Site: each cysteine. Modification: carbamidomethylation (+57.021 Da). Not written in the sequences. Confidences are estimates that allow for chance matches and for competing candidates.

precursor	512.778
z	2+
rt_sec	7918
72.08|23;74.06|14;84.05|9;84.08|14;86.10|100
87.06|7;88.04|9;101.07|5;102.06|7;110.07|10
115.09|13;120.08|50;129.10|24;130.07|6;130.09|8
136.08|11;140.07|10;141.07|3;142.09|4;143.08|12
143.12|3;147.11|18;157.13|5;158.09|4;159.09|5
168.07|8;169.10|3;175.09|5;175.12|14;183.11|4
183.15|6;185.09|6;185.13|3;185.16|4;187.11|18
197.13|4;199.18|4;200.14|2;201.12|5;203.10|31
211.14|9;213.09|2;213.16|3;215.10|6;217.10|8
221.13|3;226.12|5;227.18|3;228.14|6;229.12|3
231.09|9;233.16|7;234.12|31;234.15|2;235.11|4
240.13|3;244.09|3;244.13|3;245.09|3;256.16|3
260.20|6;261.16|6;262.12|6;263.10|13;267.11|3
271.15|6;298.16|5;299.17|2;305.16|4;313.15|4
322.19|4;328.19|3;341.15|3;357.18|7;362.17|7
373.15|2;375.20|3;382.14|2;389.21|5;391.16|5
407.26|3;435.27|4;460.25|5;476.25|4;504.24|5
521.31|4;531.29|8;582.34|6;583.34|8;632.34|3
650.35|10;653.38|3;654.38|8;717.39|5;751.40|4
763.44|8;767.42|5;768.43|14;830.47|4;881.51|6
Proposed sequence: NFIENFIK - very high
PTMs: none
Matched intensity: 42%
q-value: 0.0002
Order not fixed by the main ion series: N1-F2
Fragment ions: 84.05 -> Imm-E-H2O | 84.08 -> Imm-K-NH3 | 86.10 -> Imm-L/I | 87.06 -> a1 | 102.06 -> Imm-E | 120.08 -> Imm-F | 129.10 -> y1-H2O | 130.09 -> y1-NH3 | 147.11 -> y1 | 234.12 -> a2 | 245.09 -> b2-NH3 | 260.20 -> y2 | 261.16 -> y4^2 | 262.12 -> b2 | 357.18 -> internal IEN | 373.15 -> internal ENF-H2O | 375.20 -> b3 | 391.16 -> internal ENF | 407.26 -> y3 | 476.25 -> a4 | 504.24 -> b4 | 521.31 -> y4 | 632.34 -> y5-H2O | 650.35 -> y5 | 763.44 -> y6

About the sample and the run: The study covers Caenorhabditis elegans and Homo sapiens. Protease: trypsin. Instrument: Q Exactive HF (fragmentation by HCD).